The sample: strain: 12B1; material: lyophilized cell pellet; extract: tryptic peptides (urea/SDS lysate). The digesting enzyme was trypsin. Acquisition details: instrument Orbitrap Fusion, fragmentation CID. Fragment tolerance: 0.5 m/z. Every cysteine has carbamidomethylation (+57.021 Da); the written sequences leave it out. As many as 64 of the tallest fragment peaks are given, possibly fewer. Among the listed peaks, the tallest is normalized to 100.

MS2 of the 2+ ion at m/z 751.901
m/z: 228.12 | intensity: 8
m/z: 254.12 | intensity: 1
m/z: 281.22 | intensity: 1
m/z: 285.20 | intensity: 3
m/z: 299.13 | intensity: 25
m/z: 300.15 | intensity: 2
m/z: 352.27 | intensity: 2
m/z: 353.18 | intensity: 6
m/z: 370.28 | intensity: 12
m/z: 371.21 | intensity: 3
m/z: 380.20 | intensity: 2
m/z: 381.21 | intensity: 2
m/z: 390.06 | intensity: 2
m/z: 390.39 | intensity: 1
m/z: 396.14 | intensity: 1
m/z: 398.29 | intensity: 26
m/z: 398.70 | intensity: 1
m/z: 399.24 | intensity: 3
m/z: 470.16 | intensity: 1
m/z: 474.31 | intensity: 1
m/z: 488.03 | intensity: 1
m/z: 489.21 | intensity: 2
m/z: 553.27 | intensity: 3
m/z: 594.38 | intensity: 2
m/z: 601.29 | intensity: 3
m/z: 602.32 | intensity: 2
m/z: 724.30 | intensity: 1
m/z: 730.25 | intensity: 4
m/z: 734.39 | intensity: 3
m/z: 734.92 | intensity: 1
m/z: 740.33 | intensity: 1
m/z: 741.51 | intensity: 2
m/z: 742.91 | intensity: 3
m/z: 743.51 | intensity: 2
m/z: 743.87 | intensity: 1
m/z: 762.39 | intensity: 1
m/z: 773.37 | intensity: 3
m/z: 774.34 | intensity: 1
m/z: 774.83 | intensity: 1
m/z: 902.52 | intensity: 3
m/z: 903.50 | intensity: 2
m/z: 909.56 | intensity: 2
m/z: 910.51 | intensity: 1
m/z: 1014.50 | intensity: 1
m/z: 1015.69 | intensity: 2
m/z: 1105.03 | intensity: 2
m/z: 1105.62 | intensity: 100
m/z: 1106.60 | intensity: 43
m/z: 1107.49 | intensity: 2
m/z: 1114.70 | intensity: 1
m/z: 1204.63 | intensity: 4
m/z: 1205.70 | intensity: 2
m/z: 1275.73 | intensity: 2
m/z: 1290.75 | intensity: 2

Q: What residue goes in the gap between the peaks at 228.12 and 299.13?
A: The residue matching the gap of 71.01 is alanine (A), residue mass 71.04.

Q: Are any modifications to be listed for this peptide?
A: No, nothing to report.

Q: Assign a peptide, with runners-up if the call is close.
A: LNAVPVFCIVNEK
How sure: 99%
Alternative assignments: none in contention

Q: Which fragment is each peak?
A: 489.21 is y4, 602.32 is y5, 909.56 is y7, 1105.62 is y9, 553.27 is y9++, 1204.63 is y10, 1275.73 is y11, 228.12 is b2, 299.13 is b3, 398.29 is b4, 594.38 is b6, 1014.50 is b9, 380.20 is b4-H2O, 370.28 is a4, 742.91 is precursor-H2O++, 910.51 is y7 13C, 1106.60 is y9 13C, 1205.70 is y10 13C

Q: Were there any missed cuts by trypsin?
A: No site was missed.